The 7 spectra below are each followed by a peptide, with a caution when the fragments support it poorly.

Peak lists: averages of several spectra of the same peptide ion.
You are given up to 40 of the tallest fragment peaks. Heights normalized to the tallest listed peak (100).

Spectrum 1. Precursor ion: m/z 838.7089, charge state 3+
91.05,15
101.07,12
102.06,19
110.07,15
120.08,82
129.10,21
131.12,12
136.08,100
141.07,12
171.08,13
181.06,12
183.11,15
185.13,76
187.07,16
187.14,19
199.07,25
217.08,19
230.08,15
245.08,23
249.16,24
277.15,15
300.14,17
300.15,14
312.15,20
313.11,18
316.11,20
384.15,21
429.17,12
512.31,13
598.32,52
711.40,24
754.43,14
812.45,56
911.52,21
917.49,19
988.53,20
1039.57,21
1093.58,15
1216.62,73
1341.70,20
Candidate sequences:
- LC(cam)EGSC(cm)TLNDEFGAVTIGNIER(cm), 0.60
Assigned peaks:
1216.62,y11-H2O
102.06,immonium E
120.08,immonium F

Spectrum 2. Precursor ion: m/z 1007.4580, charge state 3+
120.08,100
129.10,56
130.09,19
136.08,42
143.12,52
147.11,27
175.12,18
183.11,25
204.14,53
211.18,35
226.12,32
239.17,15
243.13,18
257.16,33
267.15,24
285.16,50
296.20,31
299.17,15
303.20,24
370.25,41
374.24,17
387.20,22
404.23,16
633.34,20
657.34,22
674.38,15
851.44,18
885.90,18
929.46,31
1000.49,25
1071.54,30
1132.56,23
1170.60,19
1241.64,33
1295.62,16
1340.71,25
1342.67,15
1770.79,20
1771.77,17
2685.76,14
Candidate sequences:
- GIGGLFFDDLNTPDFDHC(cam)F(deam)AFMQAVGK, 0.90
Cleavages seen: 8 of 26
Assigned peaks:
147.11,y1
204.14,y2
303.20,y3
374.24,y4
633.34,y6
851.44,y8
1770.79,y15
885.90,y15++
285.16,b4
129.10,y1-H2O
130.09,y1-NH3
243.13,y5-NH3++
267.15,b4-H2O
674.38,b7-H2O
1132.56,b11-NH3
143.12,a2
257.16,a4
299.17,int(QAV)
120.08,immonium F
1771.77,y15 M+1

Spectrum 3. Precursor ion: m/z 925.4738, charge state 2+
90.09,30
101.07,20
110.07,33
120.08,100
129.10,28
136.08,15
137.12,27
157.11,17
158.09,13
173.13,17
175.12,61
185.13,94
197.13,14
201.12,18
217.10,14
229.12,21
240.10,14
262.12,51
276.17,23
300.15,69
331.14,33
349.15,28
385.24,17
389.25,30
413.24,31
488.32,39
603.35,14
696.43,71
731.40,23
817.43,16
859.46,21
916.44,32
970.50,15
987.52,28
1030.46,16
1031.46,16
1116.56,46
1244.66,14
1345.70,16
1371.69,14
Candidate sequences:
- FNS(carb)LTKEQQQDVITR, 0.99
Cleavages seen: 12 of 14
Species: Escherichia coli
Assigned peaks:
175.12,y1
276.17,y2
389.25,y3
488.32,y4
603.35,y5
731.40,y6
859.46,y7
987.52,y8
1116.56,y9
1244.66,y10
1345.70,y11
262.12,b2
157.11,y1-H2O
158.09,y1-NH3
970.50,y8-NH3
101.07,immonium Q
120.08,immonium F

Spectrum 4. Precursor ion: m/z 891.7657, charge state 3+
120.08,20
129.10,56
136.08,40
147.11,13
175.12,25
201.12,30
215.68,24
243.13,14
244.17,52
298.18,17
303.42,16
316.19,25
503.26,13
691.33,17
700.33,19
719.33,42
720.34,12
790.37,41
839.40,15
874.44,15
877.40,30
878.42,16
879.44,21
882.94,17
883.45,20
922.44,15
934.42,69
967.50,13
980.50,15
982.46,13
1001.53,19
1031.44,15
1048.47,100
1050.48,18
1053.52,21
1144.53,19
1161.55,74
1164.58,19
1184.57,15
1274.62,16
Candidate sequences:
- IEKDW(kyn)YTLMNTIINGSASEADAAR, 0.99
Cleavages seen: 13 of 23
Species: Escherichia coli
Assigned peaks:
175.12,y1
503.26,y5
719.33,y7
790.37,y8
877.40,y9
934.42,y10
1048.47,y11
1161.55,y12
1274.62,y13
243.13,b2
839.40,b6
1053.52,b8
1184.57,b9
700.33,b11++
1031.44,y11-NH3
1144.53,y12-NH3
922.44,b7-H2O
691.33,b11-H2O++
136.08,immonium Y

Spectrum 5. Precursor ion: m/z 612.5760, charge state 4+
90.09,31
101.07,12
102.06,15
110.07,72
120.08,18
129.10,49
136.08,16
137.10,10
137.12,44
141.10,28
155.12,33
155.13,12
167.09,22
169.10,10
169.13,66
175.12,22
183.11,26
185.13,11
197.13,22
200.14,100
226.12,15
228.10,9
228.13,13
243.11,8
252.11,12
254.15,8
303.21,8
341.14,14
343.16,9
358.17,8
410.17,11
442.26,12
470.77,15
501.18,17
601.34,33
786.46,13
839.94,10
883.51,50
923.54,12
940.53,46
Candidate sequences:
- NIPVGSTVHNVEMK(cm)PGKGGQLAR, 0.90
Cleavages seen: 5 of 22
Species: Escherichia coli
Assigned peaks:
175.12,y1
601.34,y6
786.46,y8
883.51,y9
442.26,y9++
228.13,b2
200.14,a2
243.11,int(GGQ)
254.15,int(PVG)
343.16,int(NVE)
101.07,immonium Q
102.06,immonium E
110.07,immonium H

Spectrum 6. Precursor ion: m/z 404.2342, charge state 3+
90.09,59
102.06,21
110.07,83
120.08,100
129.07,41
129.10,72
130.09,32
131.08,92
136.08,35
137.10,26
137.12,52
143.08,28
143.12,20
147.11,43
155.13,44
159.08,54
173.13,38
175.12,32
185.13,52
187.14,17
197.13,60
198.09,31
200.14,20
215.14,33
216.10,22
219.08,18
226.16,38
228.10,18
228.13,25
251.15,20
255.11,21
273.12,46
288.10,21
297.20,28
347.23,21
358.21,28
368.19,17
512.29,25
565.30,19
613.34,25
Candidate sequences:
- SAGGIVLTGSAAAK(+8), 0.99
Cleavages seen: 8 of 13
Species: Escherichia coli
Assigned peaks:
155.13,y1
226.16,y2
297.20,y3
512.29,y6
613.34,y7
159.08,b2
216.10,b3
273.12,b4
137.12,y1-H2O
198.09,b3-H2O
255.11,b4-H2O
368.19,b5-H2O
131.08,a2
228.13,int(GGI)

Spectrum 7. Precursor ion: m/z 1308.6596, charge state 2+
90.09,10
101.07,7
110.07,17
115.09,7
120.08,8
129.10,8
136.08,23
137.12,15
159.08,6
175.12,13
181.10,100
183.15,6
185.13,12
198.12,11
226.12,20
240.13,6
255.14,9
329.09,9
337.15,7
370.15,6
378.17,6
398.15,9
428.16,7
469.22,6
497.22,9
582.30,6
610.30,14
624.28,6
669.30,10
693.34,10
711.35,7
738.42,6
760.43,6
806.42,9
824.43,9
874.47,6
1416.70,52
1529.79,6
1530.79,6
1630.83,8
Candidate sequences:
- S(cam)AIPMGC(cam)VLTLPATGSESNAGAVISR, 0.60
Assigned peaks:
175.12,y1
874.47,y9
1416.70,y15
1529.79,y16
1630.83,y17
1530.79,y16 M+1

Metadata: Sample: Escherichia coli. The spectra were recorded with HCD fragmentation.